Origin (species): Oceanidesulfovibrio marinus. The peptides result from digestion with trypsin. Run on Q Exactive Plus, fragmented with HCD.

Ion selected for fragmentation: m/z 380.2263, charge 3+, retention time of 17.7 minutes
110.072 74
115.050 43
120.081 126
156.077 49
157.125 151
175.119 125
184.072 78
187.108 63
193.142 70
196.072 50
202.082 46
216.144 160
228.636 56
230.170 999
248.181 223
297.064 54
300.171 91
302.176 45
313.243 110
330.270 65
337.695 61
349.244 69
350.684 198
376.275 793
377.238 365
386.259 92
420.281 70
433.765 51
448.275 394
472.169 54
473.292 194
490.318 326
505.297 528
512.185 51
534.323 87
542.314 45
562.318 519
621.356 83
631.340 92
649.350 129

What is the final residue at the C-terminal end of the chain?
K (lysine).

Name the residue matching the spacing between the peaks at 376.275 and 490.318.
The residue matching the gap of 114.043 is asparagine (N), residue mass 114.043.

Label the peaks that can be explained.
| m/z | ion |
|---|---|
| 115.05 | internal GG |
| 120.08 | imm F |
| 184.07 | internal SN-18 |
| 202.08 | internal SN |
| 230.17 | intact tag |
| 349.24 | a1 |
| 376.28 | y1 |
| 377.24 | b1 |
| 420.28 | a2 |
| 448.28 | b2 |
| 473.29 | y2-17 |
| 490.32 | y2 |
| 505.30 | b3 |
| 534.32 | a4 |
| 562.32 | b4 |
| 621.36 | a5 |
| 631.34 | b5-18 |
| 649.35 | b5 |

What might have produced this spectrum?
[+229.1629]-FAGGSNK[+229.1629]
Match confidence: very high

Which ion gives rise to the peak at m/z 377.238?
Peak at m/z 377.238, assigned b1: the first residue (F), charge 1+.

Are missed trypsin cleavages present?
Count: 0.

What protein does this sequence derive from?
Dissimilatory-type sulfite reductase subunit beta (dsrB, A0A6P1ZKV4), residues 123 to 129.

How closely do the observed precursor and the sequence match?
Calculation gives m/z 380.2255, hence an error of +2.0 ppm.